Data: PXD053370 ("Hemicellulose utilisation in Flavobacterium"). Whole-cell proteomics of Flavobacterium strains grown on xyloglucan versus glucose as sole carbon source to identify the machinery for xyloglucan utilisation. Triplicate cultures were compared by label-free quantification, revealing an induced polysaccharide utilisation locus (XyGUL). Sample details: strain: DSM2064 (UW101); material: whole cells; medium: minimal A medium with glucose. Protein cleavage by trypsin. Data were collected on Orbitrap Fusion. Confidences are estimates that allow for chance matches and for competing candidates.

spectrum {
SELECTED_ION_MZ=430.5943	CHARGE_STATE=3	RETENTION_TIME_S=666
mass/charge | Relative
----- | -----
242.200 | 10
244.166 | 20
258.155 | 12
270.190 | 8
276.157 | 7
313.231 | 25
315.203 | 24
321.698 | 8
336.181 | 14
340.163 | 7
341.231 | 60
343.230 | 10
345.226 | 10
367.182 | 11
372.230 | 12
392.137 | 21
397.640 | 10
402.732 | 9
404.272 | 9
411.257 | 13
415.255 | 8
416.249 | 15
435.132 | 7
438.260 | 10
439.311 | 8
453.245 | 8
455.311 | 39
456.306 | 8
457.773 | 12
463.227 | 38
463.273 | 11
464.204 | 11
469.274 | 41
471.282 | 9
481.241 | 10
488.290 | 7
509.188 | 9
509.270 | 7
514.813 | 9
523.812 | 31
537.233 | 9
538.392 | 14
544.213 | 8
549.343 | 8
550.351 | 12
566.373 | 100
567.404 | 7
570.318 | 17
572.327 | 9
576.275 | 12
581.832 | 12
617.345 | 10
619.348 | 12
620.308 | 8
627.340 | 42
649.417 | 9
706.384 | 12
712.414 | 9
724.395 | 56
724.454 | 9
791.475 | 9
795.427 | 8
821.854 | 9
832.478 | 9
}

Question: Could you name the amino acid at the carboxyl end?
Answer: Lysine, K.

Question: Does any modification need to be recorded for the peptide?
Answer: No reportable modification.

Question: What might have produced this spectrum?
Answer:
- RIAPKPGTPGAPK (confidence 99%)

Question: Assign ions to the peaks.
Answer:
- y2, 244.166
- y3, 315.203
- y4, 372.230
- y5, 469.274
- y6, 570.318
- y7, 627.340
- y8, 724.395
- b2, 270.190
- b3, 341.231
- b5, 566.373
- b8(2+), 411.257
- b10(2+), 488.290
- b11(2+), 523.812
- b12(2+), 572.327
- y8-H2O, 706.384
- b5-NH3, 549.343
- b8-NH3(2+), 402.732
- b11-H2O(2+), 514.813
- a2, 242.200
- a3, 313.231
- PGTPGA internal, 481.241